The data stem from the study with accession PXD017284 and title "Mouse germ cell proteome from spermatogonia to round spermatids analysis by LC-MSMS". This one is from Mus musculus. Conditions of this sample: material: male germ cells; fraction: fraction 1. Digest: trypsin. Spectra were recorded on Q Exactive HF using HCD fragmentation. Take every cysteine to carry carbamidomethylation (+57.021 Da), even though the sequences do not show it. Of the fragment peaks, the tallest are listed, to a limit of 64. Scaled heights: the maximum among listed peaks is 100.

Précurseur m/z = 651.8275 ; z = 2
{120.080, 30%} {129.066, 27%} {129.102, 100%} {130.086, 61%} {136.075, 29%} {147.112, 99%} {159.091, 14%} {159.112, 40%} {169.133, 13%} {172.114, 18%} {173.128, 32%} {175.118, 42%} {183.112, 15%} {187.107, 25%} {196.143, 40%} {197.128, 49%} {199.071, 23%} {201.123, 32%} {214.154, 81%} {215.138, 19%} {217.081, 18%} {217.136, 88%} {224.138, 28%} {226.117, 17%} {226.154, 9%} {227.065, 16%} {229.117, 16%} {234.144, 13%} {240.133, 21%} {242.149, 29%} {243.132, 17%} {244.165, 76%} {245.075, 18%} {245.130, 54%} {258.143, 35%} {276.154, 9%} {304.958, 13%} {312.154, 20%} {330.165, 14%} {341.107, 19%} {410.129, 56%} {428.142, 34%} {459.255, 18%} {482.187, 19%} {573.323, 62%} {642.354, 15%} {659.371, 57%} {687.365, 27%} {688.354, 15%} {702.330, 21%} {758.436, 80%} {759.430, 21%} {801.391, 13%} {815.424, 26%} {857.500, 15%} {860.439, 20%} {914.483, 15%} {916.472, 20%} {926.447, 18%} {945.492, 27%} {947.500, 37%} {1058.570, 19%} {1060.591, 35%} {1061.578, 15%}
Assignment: EDNSVVSLSQPK, probability 0.99
Elemental formula: C54H91N15O22; Monoisotopic mass: 1301.6463 Da; Explained intensity: 32%; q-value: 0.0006; Protein: Transitional endoplasmic reticulum ATPase (Vcp, Q01853); Position in protein: 34-45; Measured neutral mass: 1301.640 Da; Order not fixed by the main ion series: E1-D2, N3-S4, S7-L8, S9-Q10
Matched peaks: 129.102 = y1-H2O, 130.086 = y1-NH3, 147.112 = y1, 217.081 = a2, 226.154 = y2-H2O, 227.065 = b2-H2O, 244.165 = y2, 245.075 = b2, 341.107 = b3-H2O, 428.142 = b4-H2O, 459.255 = y4, 659.371 = y6, 758.436 = y7, 857.500 = y8, 1058.570 = y10